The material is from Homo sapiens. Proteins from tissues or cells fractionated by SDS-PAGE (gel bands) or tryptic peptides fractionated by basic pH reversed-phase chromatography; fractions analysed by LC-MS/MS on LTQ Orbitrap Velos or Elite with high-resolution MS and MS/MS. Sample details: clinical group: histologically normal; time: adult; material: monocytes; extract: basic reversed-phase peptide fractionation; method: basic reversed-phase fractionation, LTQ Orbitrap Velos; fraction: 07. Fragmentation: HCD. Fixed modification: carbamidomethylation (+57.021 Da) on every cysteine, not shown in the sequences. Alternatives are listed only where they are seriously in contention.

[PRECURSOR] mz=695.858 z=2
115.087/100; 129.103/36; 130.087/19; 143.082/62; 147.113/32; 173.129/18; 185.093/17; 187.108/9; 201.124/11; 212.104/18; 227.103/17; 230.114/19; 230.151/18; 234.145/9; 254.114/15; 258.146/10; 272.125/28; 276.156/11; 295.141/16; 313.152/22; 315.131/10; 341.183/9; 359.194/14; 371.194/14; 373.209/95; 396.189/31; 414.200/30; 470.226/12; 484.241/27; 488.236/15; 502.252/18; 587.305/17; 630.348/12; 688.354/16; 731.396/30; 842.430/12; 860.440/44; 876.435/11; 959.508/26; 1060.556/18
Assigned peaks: a1+ = 115.09, y1-H2O+ = 129.10, y1-NH3+ = 130.09, b1+ = 143.08, y1+ = 147.11, internal TV-CO = 173.13, internal TV = 201.12, b2-H2O+ = 212.10, internal EP = 227.10, b2+ = 230.11, internal TK = 230.15, y2-H2O+ = 258.15, y2+ = 276.16, b3-H2O+ = 313.15, internal ETK-H2O = 341.18, internal ETK = 359.19, y3+ = 373.21, b4-H2O+ = 414.20, y4-H2O+ = 484.24, internal ETKE = 488.24, y4+ = 502.25, y5+ = 630.35, y6+ = 731.40, y7-H2O+ = 842.43, y7+ = 860.44, y8+ = 959.51, y9+ = 1060.56
Likeliest peptide: (+43.01)-VSTTVETKEPEK (confident, 99%)
Modified residues: carbamylation on the N-terminus; Monoisotopic mass: 1389.6987 Da; Share of listed intensity explained: 78%; Bond coverage: 11 of 11; Protein match: Rab GDP dissociation inhibitor beta (GDI2, P50395); Species: Homo sapiens; Observed mass: 1389.701 Da; Stretches of unproven order: none